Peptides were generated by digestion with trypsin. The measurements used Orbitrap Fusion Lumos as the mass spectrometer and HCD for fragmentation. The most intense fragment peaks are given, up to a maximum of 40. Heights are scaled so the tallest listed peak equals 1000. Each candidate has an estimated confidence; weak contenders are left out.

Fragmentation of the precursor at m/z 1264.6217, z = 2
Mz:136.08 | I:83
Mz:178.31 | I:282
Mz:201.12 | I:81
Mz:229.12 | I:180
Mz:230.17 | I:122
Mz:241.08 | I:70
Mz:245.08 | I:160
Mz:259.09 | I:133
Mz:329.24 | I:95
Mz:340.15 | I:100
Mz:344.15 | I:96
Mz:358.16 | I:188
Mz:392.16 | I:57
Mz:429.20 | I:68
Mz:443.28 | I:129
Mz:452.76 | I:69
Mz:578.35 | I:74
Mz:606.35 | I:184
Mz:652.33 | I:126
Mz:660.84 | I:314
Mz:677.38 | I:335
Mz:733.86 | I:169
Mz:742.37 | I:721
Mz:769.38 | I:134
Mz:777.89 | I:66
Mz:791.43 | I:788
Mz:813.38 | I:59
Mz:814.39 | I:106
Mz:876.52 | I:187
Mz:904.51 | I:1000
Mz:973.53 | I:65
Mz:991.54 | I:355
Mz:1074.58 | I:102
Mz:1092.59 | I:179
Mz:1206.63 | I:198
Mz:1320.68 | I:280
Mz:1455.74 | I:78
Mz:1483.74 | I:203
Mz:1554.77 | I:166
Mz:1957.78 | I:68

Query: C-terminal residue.
Alanine (A).

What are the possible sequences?
* (+229.16)-VNYANISTNNYALDEVEEVAA (confidence 99%)

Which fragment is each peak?
imm. Y 136.08
int IS 201.12
int LD 229.12
whole tag 230.17
int EE-H2O 241.08
int DE 245.08
int EE 259.09
b1 329.24
int LDE-H2O 340.15
int DEV 344.15
int LDE 358.16
int NNY 392.16
int ALDE 429.20
b2 443.28
a3 578.35
b3 606.35
b4 677.38
b5 791.43
a6 876.52
b6 904.51
b7-H2O 973.53
b7 991.54
b8-H2O 1074.58
b8 1092.59
b9 1206.63
b10 1320.68
a11 1455.74
b11 1483.74
b12 1554.77

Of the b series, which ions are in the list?
b1, b2, b3, b4, b5, b6, b7, b8, b9, b10, b11 and b12.